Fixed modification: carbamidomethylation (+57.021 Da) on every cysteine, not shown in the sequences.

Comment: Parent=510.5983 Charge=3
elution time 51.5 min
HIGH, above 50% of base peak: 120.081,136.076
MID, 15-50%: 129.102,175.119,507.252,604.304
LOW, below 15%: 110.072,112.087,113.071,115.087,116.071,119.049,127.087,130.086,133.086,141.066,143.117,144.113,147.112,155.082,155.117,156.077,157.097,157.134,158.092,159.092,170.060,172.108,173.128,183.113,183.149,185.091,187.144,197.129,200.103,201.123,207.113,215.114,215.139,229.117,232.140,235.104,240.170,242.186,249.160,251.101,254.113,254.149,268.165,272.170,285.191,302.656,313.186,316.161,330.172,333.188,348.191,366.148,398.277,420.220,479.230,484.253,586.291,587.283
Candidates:
#1 IK[Carbamyl]LSFMYPSSTGR (0.50)
#2 [Carbamyl]-IKLSFMYPSSTGR (0.40)
Peak annotations (best match): [(112.09, "imm R-NH3"), (120.08, "imm F"), (136.08, "imm Y"), (157.10, "internal PS-CO"), (158.09, "y1-NH3"), (173.13, "internal LS-CO"), (175.12, "y1"), (183.11, "internal LS-H2O"), (185.09, "internal PS"), (201.12, "internal LS"), (215.11, "y2-NH3"), (232.14, "y2"), (268.17, "b2-NH3"), (285.19, "b2"), (302.66, "y6++"), (316.16, "y3-NH3"), (333.19, "y3"), (348.19, "internal LSF"), (366.15, "internal SFM"), (398.28, "b3"), (420.22, "y4"), (479.23, "internal LSFM"), (507.25, "y5"), (586.29, "y6-H2O"), (587.28, "y6-NH3"), (604.30, "y6")]

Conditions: enzyme=trypsin. Method used for fragmentation: HCD.